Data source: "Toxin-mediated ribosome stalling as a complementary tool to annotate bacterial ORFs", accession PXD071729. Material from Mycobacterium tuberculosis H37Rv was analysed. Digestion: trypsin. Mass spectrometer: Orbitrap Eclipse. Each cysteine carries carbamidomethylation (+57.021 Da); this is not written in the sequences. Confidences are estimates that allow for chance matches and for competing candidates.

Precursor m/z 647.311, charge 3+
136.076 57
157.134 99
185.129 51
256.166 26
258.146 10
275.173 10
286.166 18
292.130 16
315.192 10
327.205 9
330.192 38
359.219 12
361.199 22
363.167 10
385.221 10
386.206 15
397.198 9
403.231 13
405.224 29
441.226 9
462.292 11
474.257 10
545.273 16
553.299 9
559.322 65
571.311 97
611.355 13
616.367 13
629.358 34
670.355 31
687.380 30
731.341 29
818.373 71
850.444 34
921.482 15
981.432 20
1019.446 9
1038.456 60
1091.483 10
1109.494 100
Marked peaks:
  275.173 y2
  403.231 y3
  559.322 y5
  687.380 y6
  850.444 y7
  921.482 y8
  185.129 b2
  256.166 b3
  327.205 b4
  545.273 b5
  1019.446 b11
  258.146 y2-NH3
  385.221 y3-H2O
  386.206 y3-NH3
  670.355 y6-NH3
  157.134 a2
  292.130 internal YQ
  363.167 internal AYQ
  136.076 Y immonium
Candidate peptides:
#1 LAAAW(+31.99)GGSGSEAYQGVQQK - fairly high, 90%
Modifications: dioxidation on W5 | Chemical formula: C83H126N24O30 | Explained intensity: 46% | Protein: 6 kDa early secretory antigenic target (esxA, P9WNK7)